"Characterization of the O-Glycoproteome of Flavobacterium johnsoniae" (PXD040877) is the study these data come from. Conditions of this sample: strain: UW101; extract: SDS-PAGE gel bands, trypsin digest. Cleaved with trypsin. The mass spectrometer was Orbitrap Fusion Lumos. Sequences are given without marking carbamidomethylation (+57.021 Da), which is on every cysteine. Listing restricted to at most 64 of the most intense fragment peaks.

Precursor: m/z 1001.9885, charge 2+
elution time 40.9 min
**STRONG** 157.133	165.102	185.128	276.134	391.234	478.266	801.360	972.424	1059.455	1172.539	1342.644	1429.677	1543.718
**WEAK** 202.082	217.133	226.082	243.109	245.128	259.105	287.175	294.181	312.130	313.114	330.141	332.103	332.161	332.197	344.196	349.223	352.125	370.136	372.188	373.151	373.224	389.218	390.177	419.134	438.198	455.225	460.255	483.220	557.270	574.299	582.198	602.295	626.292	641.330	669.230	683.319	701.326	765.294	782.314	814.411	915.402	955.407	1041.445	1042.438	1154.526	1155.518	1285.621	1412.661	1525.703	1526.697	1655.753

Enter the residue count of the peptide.
It contains 18 residues.

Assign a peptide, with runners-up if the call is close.
* AIFQNSGILSGNCYSPFK (prob. 99%)

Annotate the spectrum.
| m/z | ion |
|---|---|
| 294.181 | y2 +FK |
| 391.234 | y3 +P |
| 478.266 | y4 +S |
| 641.330 | y5 +Y |
| 801.360 | y6 +C |
| 915.402 | y7 +N |
| 972.424 | y8 +G |
| 1059.455 | y9 +S |
| 1172.539 | y10 +L |
| 1285.621 | y11 +I |
| 1342.644 | y12 +G |
| 1429.677 | y13 +S |
| 1543.718 | y14 +N |
| 185.128 | b2 +AI |
| 332.197 | b3 +F |
| 460.255 | b4 +Q |
| 574.299 | b5 +N |
| 1525.703 | b14 |
| 373.224 | y3-H2O |
| 1041.445 | y9-H2O |
| 1042.438 | y9-NH3 |
| 1154.526 | y10-H2O |
| 1155.518 | y10-NH3 |
| 1412.661 | y13-NH3 |
| 1526.697 | y14-NH3 |
| 557.270 | b5-NH3 |
| 701.326 | b7-NH3 |
| 814.411 | b8-NH3 |
| 157.133 | a2 |
| 202.082 | int(NS) |
| 217.133 | int(PF-CO) |
| 243.109 | int(QN) |
| 245.128 | int(PF) |
| 259.105 | int(NSG) |
| 276.134 | int(FQ) |
| 312.130 | int(QNS-H2O) |
| 330.141 | int(QNS) |
| 332.103 | int(GNC) |
| 332.161 | int(SPF) |
| 372.188 | int(NSGI) |
| 389.218 | int(IFQ) |
| 390.177 | int(FQN) |
| 419.134 | int(SGNC) |